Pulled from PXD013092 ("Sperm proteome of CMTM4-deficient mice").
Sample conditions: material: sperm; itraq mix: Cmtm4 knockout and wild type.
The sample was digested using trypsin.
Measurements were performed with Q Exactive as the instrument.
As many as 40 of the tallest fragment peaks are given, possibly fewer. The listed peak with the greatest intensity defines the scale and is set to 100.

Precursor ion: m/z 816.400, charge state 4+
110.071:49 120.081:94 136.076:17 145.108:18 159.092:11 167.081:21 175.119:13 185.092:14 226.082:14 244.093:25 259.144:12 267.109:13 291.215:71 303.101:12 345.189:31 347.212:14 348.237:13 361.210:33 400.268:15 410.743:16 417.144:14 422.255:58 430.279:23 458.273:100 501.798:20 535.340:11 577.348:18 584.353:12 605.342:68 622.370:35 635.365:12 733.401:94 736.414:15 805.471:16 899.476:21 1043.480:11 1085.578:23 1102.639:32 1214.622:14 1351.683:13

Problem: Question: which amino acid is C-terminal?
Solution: Lysine, symbol K.

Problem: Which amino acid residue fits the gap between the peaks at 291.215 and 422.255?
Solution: The separation is 131.040, consistent with methionine (M) at residue mass 131.040.

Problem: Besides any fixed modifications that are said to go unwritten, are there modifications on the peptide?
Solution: The answer is yes: an iTRAQ 4-plex tag on the N-terminus, carbamidomethylation on C14 and an iTRAQ 4-plex tag on K26.

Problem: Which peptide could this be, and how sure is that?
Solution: [iTRAQ4plex]-EALFQPSFLGMESC[Carbamidomethyl]GIHETTFNSIMK[iTRAQ4plex], very strong

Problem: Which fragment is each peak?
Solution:
m/z 110.071: immonium H
m/z 120.081: immonium F
m/z 145.108: whole tag
m/z 167.081: int. PS-H2O
m/z 185.092: int. PS
m/z 267.109: int. HE
m/z 291.215: y1
m/z 345.189: b2
m/z 422.255: y2
m/z 430.279: a3
m/z 458.273: b3
m/z 535.340: y3
m/z 577.348: a4
m/z 605.342: b4
m/z 622.370: y4
m/z 733.401: b5
m/z 736.414: y5
m/z 899.476: b7-H2O
m/z 1043.480: y17^2+
m/z 1085.578: y8
m/z 1214.622: y9
m/z 1351.683: y10

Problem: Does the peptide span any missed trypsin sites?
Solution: There are none.

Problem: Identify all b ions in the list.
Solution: b2, b3, b4 and b5.

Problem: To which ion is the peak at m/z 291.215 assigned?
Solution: The peak at m/z 291.215 comes from y1, that is, the last residue (K), charge 1+.